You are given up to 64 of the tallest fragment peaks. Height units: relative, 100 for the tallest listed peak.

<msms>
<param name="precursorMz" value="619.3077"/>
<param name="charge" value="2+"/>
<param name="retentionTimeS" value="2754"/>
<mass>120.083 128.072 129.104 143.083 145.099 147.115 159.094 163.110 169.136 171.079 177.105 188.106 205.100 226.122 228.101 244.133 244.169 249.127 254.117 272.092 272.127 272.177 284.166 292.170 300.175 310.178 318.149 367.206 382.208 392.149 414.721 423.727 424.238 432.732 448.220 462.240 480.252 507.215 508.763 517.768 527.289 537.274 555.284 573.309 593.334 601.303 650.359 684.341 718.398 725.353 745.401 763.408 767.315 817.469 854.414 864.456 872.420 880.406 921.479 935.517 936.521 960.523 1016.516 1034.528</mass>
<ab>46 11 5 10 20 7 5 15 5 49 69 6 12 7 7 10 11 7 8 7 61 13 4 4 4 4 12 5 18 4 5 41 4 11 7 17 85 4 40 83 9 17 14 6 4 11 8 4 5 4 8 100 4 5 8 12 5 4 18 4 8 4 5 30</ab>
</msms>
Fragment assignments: 147.115 y1 | 272.092 b3-H2O | 573.309 y6-NH3 | 817.469 y8 | 718.398 y7
Suggested sequence: DSSMVQAAMAVK (strong, 90%)
Mass error: +13.4 ppm
Share of listed intensity explained: 3%
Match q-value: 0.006
Precursor neutral mass: 1236.601 Da

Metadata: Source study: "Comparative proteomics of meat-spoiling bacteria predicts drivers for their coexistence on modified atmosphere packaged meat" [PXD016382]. Sample conditions: material: bacterial cells; medium: meat simulation medium; time: exponential growth phase. Proteins were cut into peptides with trypsin. The mass spectrometer used was Q Exactive HF-X, with HCD as the fragmentation method.